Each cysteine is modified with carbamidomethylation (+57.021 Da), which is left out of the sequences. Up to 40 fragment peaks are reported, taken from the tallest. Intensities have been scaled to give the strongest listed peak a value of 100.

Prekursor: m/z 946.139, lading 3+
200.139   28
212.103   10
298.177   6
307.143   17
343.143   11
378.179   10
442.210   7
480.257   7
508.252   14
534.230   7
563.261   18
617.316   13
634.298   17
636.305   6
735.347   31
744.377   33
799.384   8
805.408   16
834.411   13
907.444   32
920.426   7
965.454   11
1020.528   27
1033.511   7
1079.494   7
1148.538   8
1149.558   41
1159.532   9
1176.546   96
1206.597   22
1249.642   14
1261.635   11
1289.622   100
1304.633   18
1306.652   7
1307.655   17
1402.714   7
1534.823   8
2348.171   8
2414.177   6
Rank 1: NIPVTNQAAIDKYM[+15.9949]IDLDGTENKEK
Conf.: 60%
Peaks accounted for: a2+ 200.139 | y7+ 805.408 | y9-H2O++ 508.252 | y11+ 1261.635 | y10+ 1148.538 | y8+ 920.426 | y9+ 1033.511

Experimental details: The sample comes from Schistosoma mansoni. Conditions of this sample: material: male posterior third (back end); time: adult, 45 days after mouse infection; sex: male. The proteins were cleaved with trypsin.